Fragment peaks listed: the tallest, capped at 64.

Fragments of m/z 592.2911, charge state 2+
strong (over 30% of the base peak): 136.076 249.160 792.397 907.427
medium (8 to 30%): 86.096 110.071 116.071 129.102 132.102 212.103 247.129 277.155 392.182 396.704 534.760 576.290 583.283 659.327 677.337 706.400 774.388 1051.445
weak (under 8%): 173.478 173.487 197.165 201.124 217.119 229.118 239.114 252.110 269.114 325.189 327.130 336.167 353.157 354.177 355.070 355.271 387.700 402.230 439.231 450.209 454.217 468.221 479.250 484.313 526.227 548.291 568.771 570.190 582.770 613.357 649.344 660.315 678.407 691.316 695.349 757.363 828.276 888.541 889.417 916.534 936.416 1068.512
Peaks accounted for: 136.08 [immonium Y], 249.16 [a2], 907.43 [y8], 792.40 [y7], 86.10 [immonium L/I], 277.16 [b2], 392.18 [b3], 677.34 [y6-H2O], 583.28 [precursor-H2O++], 774.39 [y7-H2O], 534.76 [b9++], 110.07 [immonium H], 116.07 [y1], 576.29 [internal PNLNH], 396.70 [y7++], 212.10 [internal PN], 252.11 [internal NH], 239.11 [internal HT], 454.22 [y8++], 336.17 [y3-H2O], 1068.51 [b9], 201.12 [internal LD-CO], 889.42 [y8-H2O], 468.22 [y4], 439.23 [internal PNLN], 695.35 [y6], 450.21 [y4-H2O], 217.12 [y2], 353.16 [internal NHT], 229.12 [internal LD], 354.18 [y3], 325.19 [internal PNL], 327.13 [internal DPN], 387.70 [y7-H2O++]
Candidate: YLDPNLNHTP - confident
Modified residues: none; Molecular formula: C53H78N14O17; Mass error: +0.6 ppm; Explained intensity: 73%; Bonds covered: 7 of 9; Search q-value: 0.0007; Protein: Focal adhesion kinase 1 (PTK2, Q05397); Residues: 5-14; Taxon: Homo sapiens

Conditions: The sample is from Homo sapiens. Sample conditions: run type: fraction series; strain: SK-N-MC expressing HLA-A*02:01; material: cells; health: Ewing sarcoma; treatment: interferon gamma; dose: 100 IU/mL; time: 24 h; extract: HLA class I peptides (bb7.2 immunoprecipitation); fraction: 5. Proteolytic digestion was not part of the sample preparation. Run on Orbitrap Fusion, fragmented with HCD.